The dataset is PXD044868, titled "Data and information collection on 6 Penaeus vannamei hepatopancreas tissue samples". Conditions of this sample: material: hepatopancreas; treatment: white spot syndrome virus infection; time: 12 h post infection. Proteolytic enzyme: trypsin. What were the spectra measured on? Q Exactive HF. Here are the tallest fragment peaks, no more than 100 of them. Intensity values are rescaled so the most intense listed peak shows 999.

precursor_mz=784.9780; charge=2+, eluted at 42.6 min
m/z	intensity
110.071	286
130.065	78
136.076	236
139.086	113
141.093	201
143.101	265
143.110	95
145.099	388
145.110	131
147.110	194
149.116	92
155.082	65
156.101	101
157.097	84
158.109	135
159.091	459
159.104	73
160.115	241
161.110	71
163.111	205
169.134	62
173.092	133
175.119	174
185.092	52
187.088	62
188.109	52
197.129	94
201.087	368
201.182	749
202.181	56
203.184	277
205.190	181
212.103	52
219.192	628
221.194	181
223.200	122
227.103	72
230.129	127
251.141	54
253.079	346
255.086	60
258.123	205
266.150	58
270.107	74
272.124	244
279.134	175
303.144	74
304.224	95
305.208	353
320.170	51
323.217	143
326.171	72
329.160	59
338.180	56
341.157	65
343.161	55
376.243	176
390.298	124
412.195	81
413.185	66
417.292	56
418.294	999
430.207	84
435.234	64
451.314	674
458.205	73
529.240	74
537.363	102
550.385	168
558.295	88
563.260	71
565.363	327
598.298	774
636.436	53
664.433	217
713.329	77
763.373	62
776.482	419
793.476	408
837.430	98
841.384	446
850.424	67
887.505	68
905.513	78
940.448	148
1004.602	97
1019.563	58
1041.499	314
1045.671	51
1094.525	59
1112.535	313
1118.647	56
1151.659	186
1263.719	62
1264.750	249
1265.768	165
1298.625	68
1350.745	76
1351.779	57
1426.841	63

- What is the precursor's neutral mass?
  1567.941 Da, found by subtracting 1.00728 from the m/z and multiplying the difference by 2.

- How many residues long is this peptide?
  8 residues long.

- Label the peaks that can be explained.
  451.314,y1
550.385,y2
776.482,y4
905.513,y5
1004.602,y6
1151.659,y7
418.294,b1
565.363,b2
664.433,b3
793.476,b4
1019.563,b6
1118.647,b7
887.505,y5-H2O
390.298,a1
537.363,a2
636.436,a3
326.171,internal VEP

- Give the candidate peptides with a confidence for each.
  1. (itraq8)-LFVEPEVK(itraq8) (0.99)

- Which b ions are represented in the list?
  b1, b2, b3, b4, b6 and b7.

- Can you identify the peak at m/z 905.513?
  m/z 905.513 = y5; the last 5 residues (EPEVK), charge 1+.